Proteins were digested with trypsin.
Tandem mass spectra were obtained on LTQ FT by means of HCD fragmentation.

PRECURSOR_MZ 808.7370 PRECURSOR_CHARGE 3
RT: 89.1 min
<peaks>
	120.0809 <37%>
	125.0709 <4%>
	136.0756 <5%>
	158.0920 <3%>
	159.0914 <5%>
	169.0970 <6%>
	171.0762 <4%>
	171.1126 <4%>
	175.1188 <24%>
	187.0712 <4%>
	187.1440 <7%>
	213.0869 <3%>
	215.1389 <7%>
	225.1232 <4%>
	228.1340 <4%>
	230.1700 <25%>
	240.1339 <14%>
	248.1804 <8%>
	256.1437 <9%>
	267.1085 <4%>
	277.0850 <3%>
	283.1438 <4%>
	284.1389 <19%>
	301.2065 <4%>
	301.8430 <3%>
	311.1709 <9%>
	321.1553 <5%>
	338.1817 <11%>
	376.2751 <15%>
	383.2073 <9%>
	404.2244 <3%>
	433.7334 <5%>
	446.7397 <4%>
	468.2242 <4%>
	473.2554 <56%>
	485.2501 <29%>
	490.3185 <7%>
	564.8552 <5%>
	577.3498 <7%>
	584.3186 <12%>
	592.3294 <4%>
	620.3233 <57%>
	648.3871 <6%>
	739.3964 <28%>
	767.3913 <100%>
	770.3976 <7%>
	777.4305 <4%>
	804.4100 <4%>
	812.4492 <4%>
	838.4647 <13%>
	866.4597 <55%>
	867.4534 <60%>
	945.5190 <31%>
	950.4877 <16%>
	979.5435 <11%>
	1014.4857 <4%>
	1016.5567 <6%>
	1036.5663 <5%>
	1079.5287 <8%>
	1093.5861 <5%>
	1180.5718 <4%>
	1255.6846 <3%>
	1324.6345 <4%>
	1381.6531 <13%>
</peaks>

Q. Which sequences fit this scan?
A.
* [TMT6plex]-AGDFFVLGGSTEM[Oxidation]PWVFYR (99%)

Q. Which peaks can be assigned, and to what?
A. 120.0809 is F immonium, 136.0756 is Y immonium, 158.0920 is y1-NH3, 159.0914 is W immonium, 171.1126 is internal-LG, 175.1188 is y1, 228.1340 is internal-LGG, 230.1700 is tag ion, 256.1437 is internal-PW-CO, 277.0850 is internal-EM[Oxidation], 284.1389 is internal-PW, 301.2065 is b1, 321.1553 is y2-NH3, 338.1817 is y2, 383.2073 is internal-PWV, 468.2242 is y3-NH3, 473.2554 is b3, 485.2501 is y3, 584.3186 is y4, 592.3294 is a4, 620.3233 is b4, 739.3964 is a5, 767.3913 is b5, 770.3976 is y5, 838.4647 is a6, 866.4597 is b6, 867.4534 is y6, 950.4877 is y7-CH4SO, 979.5435 is b7, 1014.4857 is y7, 1036.5663 is b8, 1079.5287 is y8-CH4SO, 1093.5861 is b9, 1180.5718 is y9-CH4SO, 1324.6345 is y11-CH4SO, 1381.6531 is y12-CH4SO

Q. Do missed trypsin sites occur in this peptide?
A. No site was missed.

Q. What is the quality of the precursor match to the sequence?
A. Compared with the calculated m/z (808.7347), the error amounts to +2.8 ppm.

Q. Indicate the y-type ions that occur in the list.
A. y1, y2, y3, y4, y5, y6 and y7.